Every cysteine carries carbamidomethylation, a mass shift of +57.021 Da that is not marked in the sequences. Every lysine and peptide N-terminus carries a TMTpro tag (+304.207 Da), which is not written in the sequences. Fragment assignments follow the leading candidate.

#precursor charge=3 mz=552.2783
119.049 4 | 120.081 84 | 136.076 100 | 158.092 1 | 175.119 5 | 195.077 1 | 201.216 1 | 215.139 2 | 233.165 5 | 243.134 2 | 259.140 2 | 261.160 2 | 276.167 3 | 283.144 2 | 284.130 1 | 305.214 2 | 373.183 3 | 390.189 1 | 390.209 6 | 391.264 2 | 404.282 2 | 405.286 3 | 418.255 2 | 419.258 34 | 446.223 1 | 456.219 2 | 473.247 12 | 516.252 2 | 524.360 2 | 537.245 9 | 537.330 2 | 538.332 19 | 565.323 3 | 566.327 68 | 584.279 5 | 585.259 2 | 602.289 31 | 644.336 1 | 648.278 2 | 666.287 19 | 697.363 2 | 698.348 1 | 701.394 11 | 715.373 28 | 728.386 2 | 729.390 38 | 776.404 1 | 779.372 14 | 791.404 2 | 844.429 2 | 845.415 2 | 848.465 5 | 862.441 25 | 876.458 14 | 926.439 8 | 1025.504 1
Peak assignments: imm. F = 120.081; imm. Y = 136.076; y1-NH3 = 158.092; y1 = 175.119; int LE-CO = 215.139; int FL-CO = 233.165; int LE = 243.134; y2-NH3 = 259.140; int FL = 261.160; y2 = 276.167; intact tag = 305.214; y3-NH3 = 373.183; y6^2+ = 390.189; y3 = 390.209; a1 = 391.264; b1 = 419.258; y4-CH4SO = 473.247; y4 = 537.245; a2 = 538.332; b2 = 566.327; y5-CH4SO = 602.289; y5-H2O = 648.278; y5 = 666.287; a3 = 701.394; y6-CH4SO = 715.373; b3 = 729.390; y6 = 779.372; a4 = 848.465; y7-CH4SO = 862.441; b4 = 876.458; y7 = 926.439; y8-CH4SO = 1025.504
Leading candidate: NFYFLEM(ox)NTR 99%
Modified residues: oxidation on M7
Cleavages seen: 9 of 9
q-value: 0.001
Taxon: Mus musculus
Neutral mass: 1653.813 Da

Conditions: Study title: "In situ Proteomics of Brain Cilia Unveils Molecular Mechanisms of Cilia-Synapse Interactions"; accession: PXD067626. The biological material was derived from Mus musculus. Experimental condition: extract: streptavidin-enriched biotinylated proteins; fraction: fraction 1. Proteolytic enzyme: trypsin. For these spectra the fragmentation method was HCD.